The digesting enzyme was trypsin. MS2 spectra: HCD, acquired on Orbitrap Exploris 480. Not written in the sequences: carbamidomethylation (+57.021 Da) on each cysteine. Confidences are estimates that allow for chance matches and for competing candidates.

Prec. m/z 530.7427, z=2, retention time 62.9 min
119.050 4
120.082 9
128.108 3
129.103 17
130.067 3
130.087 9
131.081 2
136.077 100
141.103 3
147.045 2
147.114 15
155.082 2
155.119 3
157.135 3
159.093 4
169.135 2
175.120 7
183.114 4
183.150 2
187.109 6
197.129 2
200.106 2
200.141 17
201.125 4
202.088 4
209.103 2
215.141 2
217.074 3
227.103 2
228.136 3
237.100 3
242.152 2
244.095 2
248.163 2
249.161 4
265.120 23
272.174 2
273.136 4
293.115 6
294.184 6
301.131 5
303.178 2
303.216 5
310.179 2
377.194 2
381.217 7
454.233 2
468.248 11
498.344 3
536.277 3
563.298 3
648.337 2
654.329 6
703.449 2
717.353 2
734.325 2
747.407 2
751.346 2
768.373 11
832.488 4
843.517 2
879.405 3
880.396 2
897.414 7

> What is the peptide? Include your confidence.
YENWSSFK
Match probability: 99%
Not ruled out: none

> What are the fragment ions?
imm. F = 120.082 | y1-H2O = 129.103 | y1-NH3 = 130.087 | imm. Y = 136.077 | y1 = 147.114 | imm. W = 159.093 | int(EN) = 244.095 | a2 = 265.120 | int(NW-CO) = 273.136 | b2 = 293.115 | y2 = 294.184 | int(NW) = 301.131 | y3 = 381.217 | y4 = 468.248 | y5 = 654.329 | y6-NH3 = 751.346 | y6 = 768.373 | y7-H2O = 879.405 | y7-NH3 = 880.396 | y7 = 897.414

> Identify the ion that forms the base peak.
The peak at m/z 136.077 belongs to imm. Y, i.e. the immonium ion of tyrosine.

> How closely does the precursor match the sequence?
The calculated m/z equals 530.7404; accordingly, the error equals +4.4 ppm.